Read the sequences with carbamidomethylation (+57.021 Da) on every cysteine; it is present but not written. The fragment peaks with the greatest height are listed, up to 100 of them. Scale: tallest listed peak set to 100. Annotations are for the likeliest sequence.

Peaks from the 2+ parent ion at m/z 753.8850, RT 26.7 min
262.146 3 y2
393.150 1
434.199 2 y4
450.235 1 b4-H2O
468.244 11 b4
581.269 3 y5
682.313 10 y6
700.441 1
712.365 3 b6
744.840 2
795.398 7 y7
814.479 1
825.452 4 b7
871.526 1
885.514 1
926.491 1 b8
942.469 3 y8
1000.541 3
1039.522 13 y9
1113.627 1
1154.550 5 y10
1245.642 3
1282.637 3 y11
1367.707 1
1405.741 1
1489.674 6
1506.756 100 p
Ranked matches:
* [-17.0265]-QLKDPFLTFGDSR, 99%
Modified residues: cyclisation to pyroglutamate on the N-terminus
Formula: C69H103N17O21
Theoretical neutral mass: 1505.7514 Da
Measured neutral mass: 1505.755 Da
Order not shown by the fragments: Q1-L2, G10-D11, S12-R13

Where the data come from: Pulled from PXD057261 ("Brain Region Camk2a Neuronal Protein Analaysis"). The sample under study is from Mus musculus. Conditions of this sample: extract: BONCAT-labelled protein enrichment (DBCO beads). Cleavage enzyme: trypsin. Acquisition instrument: timsTOF Pro.